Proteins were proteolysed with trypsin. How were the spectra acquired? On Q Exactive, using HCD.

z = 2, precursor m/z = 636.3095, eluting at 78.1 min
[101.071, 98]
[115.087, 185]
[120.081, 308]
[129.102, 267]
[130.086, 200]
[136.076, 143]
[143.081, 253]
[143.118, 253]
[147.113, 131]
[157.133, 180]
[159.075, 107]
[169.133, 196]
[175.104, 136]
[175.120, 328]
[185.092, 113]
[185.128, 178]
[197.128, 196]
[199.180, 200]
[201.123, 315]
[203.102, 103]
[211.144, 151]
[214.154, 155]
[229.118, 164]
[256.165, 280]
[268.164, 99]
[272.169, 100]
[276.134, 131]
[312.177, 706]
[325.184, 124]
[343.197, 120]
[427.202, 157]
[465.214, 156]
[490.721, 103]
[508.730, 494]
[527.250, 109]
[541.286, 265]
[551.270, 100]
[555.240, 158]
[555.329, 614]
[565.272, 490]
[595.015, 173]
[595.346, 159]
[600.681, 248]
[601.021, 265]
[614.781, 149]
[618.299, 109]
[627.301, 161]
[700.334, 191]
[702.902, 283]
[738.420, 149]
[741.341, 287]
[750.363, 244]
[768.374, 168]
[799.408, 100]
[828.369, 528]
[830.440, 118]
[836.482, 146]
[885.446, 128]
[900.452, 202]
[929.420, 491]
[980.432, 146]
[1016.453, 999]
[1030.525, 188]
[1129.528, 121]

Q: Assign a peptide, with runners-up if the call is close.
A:
  AAISTSWQDHR (prob. 0.99)

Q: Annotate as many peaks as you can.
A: {"imm(Q)": 101.071, "a2": 115.087, "b2": 143.081, "int AI-CO": 157.133, "y1": 175.120, "int AI": 185.128, "int IS": 201.123, "b3": 256.165, "y2": 312.177, "b4-H2O": 325.184, "b4": 343.197, "y3": 427.202, "y7^2": 465.214, "y8^2": 508.730, "y9^2": 565.272, "parent-H2O^2": 627.301, "y5": 741.341, "y6": 828.369, "y7": 929.420, "y8": 1016.453, "y9": 1129.528}

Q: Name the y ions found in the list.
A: y1, y2, y3, y5, y6, y7, y8 and y9.